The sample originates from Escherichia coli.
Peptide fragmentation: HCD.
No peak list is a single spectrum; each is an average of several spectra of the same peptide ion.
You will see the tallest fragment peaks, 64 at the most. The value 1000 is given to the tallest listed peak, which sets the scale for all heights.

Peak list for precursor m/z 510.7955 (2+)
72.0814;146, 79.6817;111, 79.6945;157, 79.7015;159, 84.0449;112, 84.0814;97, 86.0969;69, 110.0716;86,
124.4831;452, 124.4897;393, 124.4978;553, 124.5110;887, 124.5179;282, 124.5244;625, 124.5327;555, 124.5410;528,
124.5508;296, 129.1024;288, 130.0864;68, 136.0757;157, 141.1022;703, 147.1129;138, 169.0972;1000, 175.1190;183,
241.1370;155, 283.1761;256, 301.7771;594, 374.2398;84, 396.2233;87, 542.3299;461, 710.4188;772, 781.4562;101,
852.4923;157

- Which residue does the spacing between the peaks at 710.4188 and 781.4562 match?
  The peaks are 71.0374 apart, matching alanine (A) with residue mass 71.0371.

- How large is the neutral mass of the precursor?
  Using (m/z − 1.00728) × 2, the mass is 1019.576 Da.

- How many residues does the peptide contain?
  Residues: 12.

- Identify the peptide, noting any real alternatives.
  PAAAPAPAAGVK (99%)

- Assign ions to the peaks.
  72.0814 [immonium V] | 84.0814 [immonium K-NH3] | 129.1024 [y1-H2O] | 130.0864 [y1-NH3] | 141.1022 [a2] | 147.1129 [y1] | 169.0972 [b2] | 374.2398 [y4] | 396.2233 [internal PAAGV] | 542.3299 [y6] | 710.4188 [y8] | 781.4562 [y9] | 852.4923 [y10]

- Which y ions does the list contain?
  y1, y4, y6, y8, y9 and y10.